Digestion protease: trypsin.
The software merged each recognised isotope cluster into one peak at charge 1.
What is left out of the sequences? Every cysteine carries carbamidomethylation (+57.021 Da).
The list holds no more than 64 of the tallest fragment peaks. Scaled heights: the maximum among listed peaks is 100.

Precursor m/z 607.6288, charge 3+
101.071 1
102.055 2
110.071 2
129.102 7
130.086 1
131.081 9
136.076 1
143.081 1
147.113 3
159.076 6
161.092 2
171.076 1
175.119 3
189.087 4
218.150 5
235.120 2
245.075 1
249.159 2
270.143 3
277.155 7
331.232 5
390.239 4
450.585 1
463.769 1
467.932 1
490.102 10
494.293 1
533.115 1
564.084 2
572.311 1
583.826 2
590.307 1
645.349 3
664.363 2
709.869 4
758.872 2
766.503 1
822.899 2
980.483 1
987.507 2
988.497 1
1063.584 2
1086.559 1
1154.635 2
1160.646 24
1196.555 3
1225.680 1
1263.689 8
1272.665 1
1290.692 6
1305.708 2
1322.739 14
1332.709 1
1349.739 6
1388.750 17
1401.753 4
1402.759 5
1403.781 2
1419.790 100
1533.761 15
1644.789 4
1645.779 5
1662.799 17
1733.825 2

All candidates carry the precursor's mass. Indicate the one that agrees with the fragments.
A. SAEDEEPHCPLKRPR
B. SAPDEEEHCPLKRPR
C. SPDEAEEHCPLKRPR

Choose A, SAEDEEPHCPLKRPR.

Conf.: 99%
Peak identities:
* 102.055 = E immonium
* 110.071 = H immonium
* 131.081 = a2
* 159.076 = b2
* 175.119 = y1
* 463.769 = y7^2
* 572.311 = y9-NH3^2
* 645.349 = y10^2
* 709.869 = y11^2
* 758.872 = y12-NH3^2
* 766.503 = y6
* 822.899 = y13-H2O^2
* 1063.584 = y8
* 1160.646 = y9
* 1272.665 = y10-NH3
* 1533.761 = y12
* 1644.789 = y13-H2O
* 1645.779 = y13-NH3
* 1662.799 = y13
* 1733.825 = y14